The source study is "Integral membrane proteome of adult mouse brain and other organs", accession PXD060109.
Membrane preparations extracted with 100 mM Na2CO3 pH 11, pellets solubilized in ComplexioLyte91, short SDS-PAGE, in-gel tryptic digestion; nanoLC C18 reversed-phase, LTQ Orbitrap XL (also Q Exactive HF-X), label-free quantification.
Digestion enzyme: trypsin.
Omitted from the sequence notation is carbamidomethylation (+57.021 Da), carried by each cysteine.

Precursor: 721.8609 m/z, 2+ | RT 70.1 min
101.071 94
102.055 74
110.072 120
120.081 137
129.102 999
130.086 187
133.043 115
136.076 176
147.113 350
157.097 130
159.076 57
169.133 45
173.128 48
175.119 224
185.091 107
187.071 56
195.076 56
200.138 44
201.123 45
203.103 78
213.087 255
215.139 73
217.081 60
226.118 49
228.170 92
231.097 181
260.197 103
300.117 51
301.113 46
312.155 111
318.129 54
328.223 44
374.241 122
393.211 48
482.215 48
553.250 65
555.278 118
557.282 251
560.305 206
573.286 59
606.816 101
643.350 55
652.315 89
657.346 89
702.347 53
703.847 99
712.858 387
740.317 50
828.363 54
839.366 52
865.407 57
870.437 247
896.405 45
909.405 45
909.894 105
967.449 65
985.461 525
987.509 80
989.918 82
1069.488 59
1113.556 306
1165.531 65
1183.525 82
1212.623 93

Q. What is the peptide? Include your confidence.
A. ETVKDFYGENIK
Confidence in the match: 99%
Other possibilities: none in contention

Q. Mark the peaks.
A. 102.055 a1 | 120.081 Imm-F | 129.102 y1-H2O | 130.086 y1-NH3 | 136.076 Imm-Y | 147.113 y1 | 159.076 internal-GE-CO | 173.128 internal-TV-CO | 187.071 internal-GE | 201.123 internal-TV | 203.103 a2 | 213.087 b2-H2O | 228.170 internal-VK | 231.097 b2 | 260.197 y2 | 301.113 internal-GEN | 312.155 b3-H2O | 374.241 y3 | 555.278 b5-H2O | 557.282 y9^2 | 560.305 y5 | 573.286 b5 | 606.816 y10^2 | 657.346 y11^2 | 702.347 b6-H2O | 712.858 prec-H2O^2 | 865.407 b7-H2O | 870.437 y7 | 967.449 y8-H2O | 985.461 y8 | 1069.488 b9 | 1113.556 y9 | 1183.525 b10 | 1212.623 y10

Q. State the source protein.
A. Aldehyde dehydrogenase family 3 member A2 (Aldh3a2, P47740), residues 263 to 274; it is shared, with other genes numbering 2.

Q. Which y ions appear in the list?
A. y1, y2, y3, y5, y7, y8, y9, y10 and y11.